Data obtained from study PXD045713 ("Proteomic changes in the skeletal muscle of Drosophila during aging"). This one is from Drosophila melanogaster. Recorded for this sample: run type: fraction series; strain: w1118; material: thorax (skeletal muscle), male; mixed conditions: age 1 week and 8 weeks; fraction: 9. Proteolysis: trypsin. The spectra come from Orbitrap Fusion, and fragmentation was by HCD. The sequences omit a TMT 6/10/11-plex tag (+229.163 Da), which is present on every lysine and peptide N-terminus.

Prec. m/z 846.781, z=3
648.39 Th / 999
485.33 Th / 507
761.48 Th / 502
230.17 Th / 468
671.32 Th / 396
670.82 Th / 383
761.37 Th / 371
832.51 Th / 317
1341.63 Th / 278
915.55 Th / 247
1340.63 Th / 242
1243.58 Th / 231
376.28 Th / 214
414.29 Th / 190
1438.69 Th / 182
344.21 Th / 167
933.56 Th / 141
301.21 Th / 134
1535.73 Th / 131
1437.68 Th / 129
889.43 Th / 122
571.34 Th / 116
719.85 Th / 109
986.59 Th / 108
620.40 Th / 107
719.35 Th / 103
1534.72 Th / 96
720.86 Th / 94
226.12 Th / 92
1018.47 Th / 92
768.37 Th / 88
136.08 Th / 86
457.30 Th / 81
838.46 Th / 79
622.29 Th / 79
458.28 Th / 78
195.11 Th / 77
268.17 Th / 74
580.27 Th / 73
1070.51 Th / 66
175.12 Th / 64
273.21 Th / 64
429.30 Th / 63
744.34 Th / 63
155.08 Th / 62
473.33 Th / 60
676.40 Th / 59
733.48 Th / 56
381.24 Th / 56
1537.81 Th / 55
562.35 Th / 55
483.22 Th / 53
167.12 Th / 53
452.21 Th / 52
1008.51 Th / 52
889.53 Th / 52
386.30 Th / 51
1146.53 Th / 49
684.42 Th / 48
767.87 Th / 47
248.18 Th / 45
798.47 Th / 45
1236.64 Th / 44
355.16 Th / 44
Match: ALAYLATAPPPPQEQPGGFNNR
Assignment confidence: confident
Elemental formula: C112[13C]4H177N30[15N]O33 | Intensity explained: 82% | Bond coverage: 16 of 21 | Source protein: Cuticular protein 49Aa (Cpr49Aa, A8DRW0)
Labelled peaks: b4 (648.39), b3 (485.33), b5 (761.48), whole tag (230.17), y12²⁺+i (671.32), y12²⁺ (670.82), y7 (761.37), b6 (832.51), y12+i (1341.63), b7-H2O (915.55), y12 (1340.63), y11 (1243.58), b2 (414.29), y13+i (1438.69), b7 (933.56), b1 (301.21), y14+i (1535.73), y13 (1437.68), y8 (889.43), y13²⁺+i (719.85), b8-H2O (986.59), a4 (620.40), y13²⁺ (719.35), y14 (1534.72), int(PQ) (226.12), y9 (1018.47), imm. Y (136.08), y11²⁺ (622.29), int(PP) (195.11), int(PPQEQ) (580.27), y1 (175.12), a1 (273.21), y7-NH3 (744.34), int(PG) (155.08), a5 (733.48), int(PQEQ) (483.22), int(PP-CO) (167.12), int(PPQE) (452.21), a2 (386.30), y10 (1146.53), y14²⁺ (767.87), int(PQE) (355.16)
Likely co-fragmented peptide: NINLNSMNWK [z=2] - y1 (376.28), b2 (457.30), y2 (562.35), b3 (571.34), y3 (676.40), b4 (684.42), b5 (798.47), y6 (1008.51)